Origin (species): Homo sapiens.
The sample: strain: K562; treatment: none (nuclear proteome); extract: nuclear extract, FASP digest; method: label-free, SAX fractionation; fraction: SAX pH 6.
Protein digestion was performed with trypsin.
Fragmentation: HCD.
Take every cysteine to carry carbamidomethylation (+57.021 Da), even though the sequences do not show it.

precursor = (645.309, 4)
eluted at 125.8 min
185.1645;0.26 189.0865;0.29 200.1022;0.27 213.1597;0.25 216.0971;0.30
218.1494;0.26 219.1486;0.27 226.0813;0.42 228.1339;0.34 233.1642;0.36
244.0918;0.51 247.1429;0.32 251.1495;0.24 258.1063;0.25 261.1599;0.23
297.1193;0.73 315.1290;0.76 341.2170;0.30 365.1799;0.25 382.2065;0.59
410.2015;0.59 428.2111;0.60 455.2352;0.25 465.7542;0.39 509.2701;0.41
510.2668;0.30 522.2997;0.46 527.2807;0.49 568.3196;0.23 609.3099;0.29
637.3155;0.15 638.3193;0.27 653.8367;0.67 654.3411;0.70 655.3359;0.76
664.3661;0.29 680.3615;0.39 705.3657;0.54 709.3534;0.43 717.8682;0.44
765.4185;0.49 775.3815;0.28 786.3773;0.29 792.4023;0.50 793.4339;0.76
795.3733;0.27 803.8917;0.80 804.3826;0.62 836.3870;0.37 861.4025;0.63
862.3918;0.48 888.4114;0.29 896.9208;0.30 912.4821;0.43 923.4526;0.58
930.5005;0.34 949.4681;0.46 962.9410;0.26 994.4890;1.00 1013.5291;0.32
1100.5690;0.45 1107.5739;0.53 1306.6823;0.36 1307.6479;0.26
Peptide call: ENALVQMADGN(+0.98)QAQLAMSHLNGHK
Probability: 0.90
Competing matches: ENALVQMADGNQ(+0.98)AQLAMSHLNGHK 0.05
Same sequence; the site is what is uncertain.
Chemical formula: C106H172N34O37S2 | Explained intensity: 63% | Organism: Homo sapiens | Precursor neutral mass: 2577.207 Da
Interpreted peaks, taking the likeliest candidate: internal-LV-CO at 185.16; internal-QA at 200.10; internal-LV at 213.16; a2 at 216.10; b2-H2O at 226.08; internal-VQ at 228.13; b2 at 244.09; internal-HL at 251.15; b3-H2O at 297.12; b3 at 315.13; internal-LVQ at 341.22; b4-H2O at 410.20; b4 at 428.21; y4 at 455.24; b5-H2O at 509.27; b5 at 527.28; y5 at 568.32; y11-H2O++ at 609.31; b6-NH3 at 638.32; y12++ at 653.84; y12++ isotope at 654.34; b6 at 655.34; y6 at 705.37; y13-NH3++ at 709.35; y13++ at 717.87; y14++ at 775.38; b7 at 786.38; y7 at 792.40; y15-NH3++ at 795.37; y15++ at 803.89; y16++ at 861.40; y17-NH3++ at 888.41; y17++ at 896.92; y8 at 923.45; y9 at 994.49; y10 at 1107.57; y12 at 1306.68